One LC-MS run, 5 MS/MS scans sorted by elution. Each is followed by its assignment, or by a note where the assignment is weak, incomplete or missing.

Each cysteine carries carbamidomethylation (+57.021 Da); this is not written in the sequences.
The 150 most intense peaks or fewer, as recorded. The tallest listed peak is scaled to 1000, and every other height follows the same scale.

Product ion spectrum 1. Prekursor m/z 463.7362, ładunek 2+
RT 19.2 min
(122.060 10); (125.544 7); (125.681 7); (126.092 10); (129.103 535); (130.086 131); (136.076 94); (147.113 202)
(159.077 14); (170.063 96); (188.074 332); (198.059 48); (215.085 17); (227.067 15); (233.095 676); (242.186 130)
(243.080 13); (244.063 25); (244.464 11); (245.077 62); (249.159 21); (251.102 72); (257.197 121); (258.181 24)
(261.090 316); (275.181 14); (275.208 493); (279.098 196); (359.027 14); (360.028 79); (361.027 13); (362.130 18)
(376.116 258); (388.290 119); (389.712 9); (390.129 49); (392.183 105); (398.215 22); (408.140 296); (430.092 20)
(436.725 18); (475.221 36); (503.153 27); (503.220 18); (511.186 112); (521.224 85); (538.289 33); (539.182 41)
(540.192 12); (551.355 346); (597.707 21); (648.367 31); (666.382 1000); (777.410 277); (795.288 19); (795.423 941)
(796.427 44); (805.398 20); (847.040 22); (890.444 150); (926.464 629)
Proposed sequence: MEDYIKK, 99%
Precursor mass error: -0.1 ppm
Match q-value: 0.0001
Precursor neutral mass: 925.458 Da
Peaks accounted for: 129.103 (y1-H2O); 130.086 (y1-NH3); 136.076 (imm(Y)); 147.113 (y1); 227.067 (ED-H2O internal); 233.095 (a2); 242.186 (IK internal); 243.080 (b2-H2O); 245.077 (ED internal); 251.102 (DY-CO internal); 257.197 (y2-H2O); 258.181 (y2-NH3); 261.090 (b2); 275.208 (y2); 279.098 (DY internal); 376.116 (b3); 388.290 (y3); 390.129 (EDY-H2O internal); 392.183 (DYI internal); 398.215 (y6++); 408.140 (EDY internal); 511.186 (a4); 521.224 (EDYI internal); 539.182 (b4); 551.355 (y4); 648.367 (y5-H2O); 666.382 (y5); 777.410 (y6-H2O); 795.423 (y6); 796.427 (y6 iso1); 926.464 (parent)

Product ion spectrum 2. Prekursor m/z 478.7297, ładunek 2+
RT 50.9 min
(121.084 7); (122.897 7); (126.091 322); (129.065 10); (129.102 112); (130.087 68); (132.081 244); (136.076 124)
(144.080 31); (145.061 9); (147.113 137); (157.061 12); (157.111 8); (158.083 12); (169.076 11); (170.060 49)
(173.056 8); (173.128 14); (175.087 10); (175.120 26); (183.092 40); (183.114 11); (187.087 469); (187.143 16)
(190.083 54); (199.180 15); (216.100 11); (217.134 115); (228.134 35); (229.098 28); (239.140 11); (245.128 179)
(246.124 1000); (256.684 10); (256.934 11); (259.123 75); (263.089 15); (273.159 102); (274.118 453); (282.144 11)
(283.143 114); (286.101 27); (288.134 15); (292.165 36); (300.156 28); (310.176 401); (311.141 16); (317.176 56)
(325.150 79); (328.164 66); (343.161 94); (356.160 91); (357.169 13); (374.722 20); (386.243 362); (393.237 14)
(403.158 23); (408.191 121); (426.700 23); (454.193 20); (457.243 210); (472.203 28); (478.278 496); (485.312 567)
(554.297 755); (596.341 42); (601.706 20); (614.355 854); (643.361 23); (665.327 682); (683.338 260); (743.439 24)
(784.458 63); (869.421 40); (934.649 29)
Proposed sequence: SWEPFYK, 99%
Precursor mass error: +0.9 ppm
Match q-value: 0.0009
Precursor neutral mass: 955.445 Da
Peaks accounted for: 129.102 (y1-H2O); 130.087 (y1-NH3); 136.076 (imm(Y)); 147.113 (y1); 217.134 (PF-CO internal); 245.128 (PF internal); 246.124 (a2); 274.118 (b2); 283.143 (FY-CO internal); 292.165 (y2-H2O); 310.176 (y2); 311.141 (FY internal); 403.158 (b3); 408.191 (PFY internal); 426.700 (y6-NH3++); 457.243 (y3); 554.297 (y4); 665.327 (y5-H2O); 683.338 (y5); 869.421 (y6)

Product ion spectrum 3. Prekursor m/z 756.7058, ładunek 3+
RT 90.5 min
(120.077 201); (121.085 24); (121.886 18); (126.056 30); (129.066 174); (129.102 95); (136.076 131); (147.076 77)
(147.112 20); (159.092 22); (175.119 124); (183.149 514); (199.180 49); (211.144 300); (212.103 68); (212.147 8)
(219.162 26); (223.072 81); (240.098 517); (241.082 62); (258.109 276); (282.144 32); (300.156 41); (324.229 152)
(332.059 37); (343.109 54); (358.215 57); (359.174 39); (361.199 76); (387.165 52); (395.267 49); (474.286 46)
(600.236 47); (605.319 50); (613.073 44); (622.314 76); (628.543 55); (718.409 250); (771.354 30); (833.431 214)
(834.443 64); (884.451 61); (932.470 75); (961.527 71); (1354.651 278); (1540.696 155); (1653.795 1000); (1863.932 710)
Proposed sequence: EQFPILADYDDKDLMIWR, 99%
Precursor mass error: +1.0 ppm
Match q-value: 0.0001
Precursor neutral mass: 2267.096 Da
Peaks accounted for: 136.076 (imm(Y)); 159.092 (imm(W)); 175.119 (y1); 183.149 (PI-CO internal); 211.144 (PI internal); 212.147 (PI internal iso1); 240.098 (b2-H2O); 241.082 (b2-NH3); 258.109 (b2); 300.156 (LAD internal); 324.229 (PIL internal); 358.215 (FPI internal); 361.199 (y2); 387.165 (b3-H2O); 395.267 (PILA internal); 474.286 (y3); 605.319 (y4); 718.409 (y5); 833.431 (y6); 932.470 (y15++); 961.527 (y7); 1354.651 (y10); 1540.696 (y12); 1653.795 (y13); 1863.932 (y15)

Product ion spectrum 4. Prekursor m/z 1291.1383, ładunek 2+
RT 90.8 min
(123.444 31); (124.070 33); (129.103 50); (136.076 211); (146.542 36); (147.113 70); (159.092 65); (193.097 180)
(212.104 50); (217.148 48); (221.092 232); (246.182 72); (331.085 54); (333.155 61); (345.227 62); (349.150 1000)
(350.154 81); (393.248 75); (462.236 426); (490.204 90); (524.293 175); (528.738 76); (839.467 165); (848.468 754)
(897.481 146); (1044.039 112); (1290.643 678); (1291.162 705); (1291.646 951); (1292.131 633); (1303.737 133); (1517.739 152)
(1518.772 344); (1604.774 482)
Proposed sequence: GYQIWTDISPTIENDPNIMFVK, 90%
Precursor mass error: +1.9 ppm
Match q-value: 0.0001
Precursor neutral mass: 2580.262 Da
Peaks accounted for: 129.103 (y1-H2O); 136.076 (imm(Y)); 147.113 (y1); 159.092 (imm(W)); 193.097 (a2); 212.104 (PN internal); 221.092 (b2); 246.182 (y2); 349.150 (b3); 350.154 (b3 iso1); 393.248 (y3); 462.236 (b4); 524.293 (y4); 848.468 (y7); 1517.739 (y13); 1604.774 (y14)

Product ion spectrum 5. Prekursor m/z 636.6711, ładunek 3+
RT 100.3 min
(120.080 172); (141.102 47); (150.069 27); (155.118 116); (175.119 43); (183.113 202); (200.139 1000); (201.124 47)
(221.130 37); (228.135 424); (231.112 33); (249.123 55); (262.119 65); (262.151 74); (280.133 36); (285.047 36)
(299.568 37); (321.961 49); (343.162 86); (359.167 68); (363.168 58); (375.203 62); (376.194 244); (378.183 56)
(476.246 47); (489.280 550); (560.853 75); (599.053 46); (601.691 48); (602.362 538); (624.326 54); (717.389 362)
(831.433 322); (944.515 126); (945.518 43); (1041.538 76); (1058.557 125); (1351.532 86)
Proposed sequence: NIFTFNLNLNDILNSR, 50% / NIFTFNLNLNDIINSR, 50%
I/L variants: identical fragment masses.
Precursor neutral mass: 1906.991 Da
Peaks accounted for (best match): 120.080 (imm(F)); 175.119 (y1); 200.139 (a2); 221.130 (FT-CO internal); 228.135 (b2); 231.112 (FT-H2O internal); 249.123 (FT internal); 262.119 (FN internal); 262.151 (y2); 343.162 (LND internal); 359.167 (y3-NH3); 363.168 (TFN internal); 375.203 (b3); 376.194 (y3); 476.246 (b4); 489.280 (y4); 602.362 (y5); 717.389 (y6); 831.433 (y7); 944.515 (y8); 945.518 (y8 iso1); 1041.538 (y9-NH3); 1058.557 (y9)

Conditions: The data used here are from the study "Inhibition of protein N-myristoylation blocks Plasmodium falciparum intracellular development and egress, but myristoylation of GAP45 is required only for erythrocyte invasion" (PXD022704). The analysed material came from Plasmodium falciparum 3D7. The study tests how inhibiting N-myristoyltransferase with IMP-1002 during schizogony affects protein myristoylation in synchronized blood-stage Plasmodium falciparum. Parasites were metabolically labelled with the myristic acid analogue YnMyr for 11 hours (34 to 45 hours post-invasion) in the presence of IMP-1002 or DMSO. Labelled proteins were click-tagged, enriched on neutravidin and quantified label-free, with 3 biological replicates each injected 3 times. Recorded for this sample: strain: 3D7; material: schizont-stage parasites (saponin-lysed infected erythrocytes); treatment: vehicle (DMSO); time: 11 hours labelling, 34 to 45 hours post-invasion; medium: RPMI 1640 with Albumax II; extract: YnMyr-labelled proteins, neutravidin enriched. The digestion used trypsin. MS used: Q Exactive.